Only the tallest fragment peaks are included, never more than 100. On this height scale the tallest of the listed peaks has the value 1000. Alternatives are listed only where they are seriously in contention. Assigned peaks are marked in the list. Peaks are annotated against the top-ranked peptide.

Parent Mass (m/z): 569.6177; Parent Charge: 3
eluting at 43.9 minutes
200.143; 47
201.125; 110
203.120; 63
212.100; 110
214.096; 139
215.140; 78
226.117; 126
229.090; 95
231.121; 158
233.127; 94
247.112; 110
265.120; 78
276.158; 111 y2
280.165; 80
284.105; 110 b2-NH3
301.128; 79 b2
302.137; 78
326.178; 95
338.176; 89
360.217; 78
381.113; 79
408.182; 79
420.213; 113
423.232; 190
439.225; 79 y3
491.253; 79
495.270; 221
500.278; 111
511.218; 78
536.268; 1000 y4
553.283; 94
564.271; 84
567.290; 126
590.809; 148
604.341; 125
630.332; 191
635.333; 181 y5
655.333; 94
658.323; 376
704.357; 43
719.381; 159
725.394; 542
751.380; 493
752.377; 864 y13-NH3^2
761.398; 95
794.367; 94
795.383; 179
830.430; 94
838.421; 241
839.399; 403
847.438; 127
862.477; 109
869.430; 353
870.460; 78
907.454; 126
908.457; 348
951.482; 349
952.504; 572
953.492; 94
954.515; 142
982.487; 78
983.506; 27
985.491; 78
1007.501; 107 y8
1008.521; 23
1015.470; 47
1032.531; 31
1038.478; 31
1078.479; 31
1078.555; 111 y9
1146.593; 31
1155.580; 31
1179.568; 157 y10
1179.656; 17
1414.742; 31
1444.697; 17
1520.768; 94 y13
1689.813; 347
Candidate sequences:
1. WNNLTAEDKVPYEK, probability 0.99
Chemical formula: C77H115N19O25; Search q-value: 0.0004; Neutral mass: 1705.831 Da

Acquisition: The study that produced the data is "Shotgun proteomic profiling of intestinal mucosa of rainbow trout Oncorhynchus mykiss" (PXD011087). Source species: Oncorhynchus mykiss. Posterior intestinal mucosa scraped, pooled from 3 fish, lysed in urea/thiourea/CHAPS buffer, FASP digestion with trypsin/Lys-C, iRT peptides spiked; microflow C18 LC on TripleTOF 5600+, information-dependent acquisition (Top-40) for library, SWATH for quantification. Sample details: material: posterior intestinal mucosa; treatment: mock exposure (sterile tryptic soya broth); time: 3 days post exposure; extract: FASP tryptic digest. The proteins had been digested by trypsin. Measurements were performed with TripleTOF 5600 as the instrument.